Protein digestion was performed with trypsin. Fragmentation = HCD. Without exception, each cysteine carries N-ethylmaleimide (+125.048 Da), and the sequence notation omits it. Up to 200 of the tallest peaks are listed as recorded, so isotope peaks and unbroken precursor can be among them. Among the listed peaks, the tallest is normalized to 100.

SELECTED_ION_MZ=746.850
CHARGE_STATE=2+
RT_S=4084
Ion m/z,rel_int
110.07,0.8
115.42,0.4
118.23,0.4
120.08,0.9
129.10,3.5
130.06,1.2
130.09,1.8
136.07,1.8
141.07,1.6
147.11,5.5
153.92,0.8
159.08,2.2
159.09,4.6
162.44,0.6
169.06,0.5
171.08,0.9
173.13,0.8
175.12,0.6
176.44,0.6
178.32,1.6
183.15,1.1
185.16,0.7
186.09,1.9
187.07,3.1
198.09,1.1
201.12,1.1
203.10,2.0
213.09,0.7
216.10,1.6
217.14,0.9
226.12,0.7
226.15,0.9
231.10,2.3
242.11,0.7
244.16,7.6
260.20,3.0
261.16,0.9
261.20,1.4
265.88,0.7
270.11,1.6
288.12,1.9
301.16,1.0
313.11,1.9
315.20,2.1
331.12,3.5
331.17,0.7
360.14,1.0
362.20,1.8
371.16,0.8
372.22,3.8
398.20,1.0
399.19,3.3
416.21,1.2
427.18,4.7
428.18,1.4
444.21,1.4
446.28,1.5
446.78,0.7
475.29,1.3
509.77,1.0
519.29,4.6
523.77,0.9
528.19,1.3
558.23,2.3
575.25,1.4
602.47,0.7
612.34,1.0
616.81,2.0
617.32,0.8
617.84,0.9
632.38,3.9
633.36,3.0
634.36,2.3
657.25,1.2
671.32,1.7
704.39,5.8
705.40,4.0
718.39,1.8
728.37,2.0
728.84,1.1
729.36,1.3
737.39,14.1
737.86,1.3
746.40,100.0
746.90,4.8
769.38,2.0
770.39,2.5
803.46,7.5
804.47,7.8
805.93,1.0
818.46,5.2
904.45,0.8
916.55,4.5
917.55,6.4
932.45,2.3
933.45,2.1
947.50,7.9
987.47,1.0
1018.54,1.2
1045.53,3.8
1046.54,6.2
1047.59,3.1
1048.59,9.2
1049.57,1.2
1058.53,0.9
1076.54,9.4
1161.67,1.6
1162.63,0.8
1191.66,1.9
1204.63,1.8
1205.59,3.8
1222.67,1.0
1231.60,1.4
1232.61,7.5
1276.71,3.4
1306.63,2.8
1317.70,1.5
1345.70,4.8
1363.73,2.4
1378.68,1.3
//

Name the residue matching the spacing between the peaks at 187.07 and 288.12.
The gap amounts to 101.05; the matching residue is threonine (T) at residue mass 101.05.

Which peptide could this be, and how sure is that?
GETEEEWLFGAPK
Assignment confidence: 99%

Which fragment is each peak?
120.08 immonium F, 129.10 y1-H2O, 130.09 y1-NH3, 147.11 y1, 159.08 a2, 159.09 immonium W, 169.06 b2-H2O, 187.07 b2, 226.12 internal-GAP, 226.15 y2-H2O, 244.16 y2, 270.11 b3-H2O, 288.12 b3, 315.20 y3, 360.14 internal-ETE, 372.22 y4, 519.29 y5, 528.19 b5-H2O, 632.38 y6, 818.46 y7, 947.50 y8, 1058.53 y9-H2O, 1076.54 y9, 1205.59 y10, 1306.63 y11

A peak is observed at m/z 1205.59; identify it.
m/z 1205.59, ion y10, the last 10 residues (EEEWLFGAPK), charge 1+.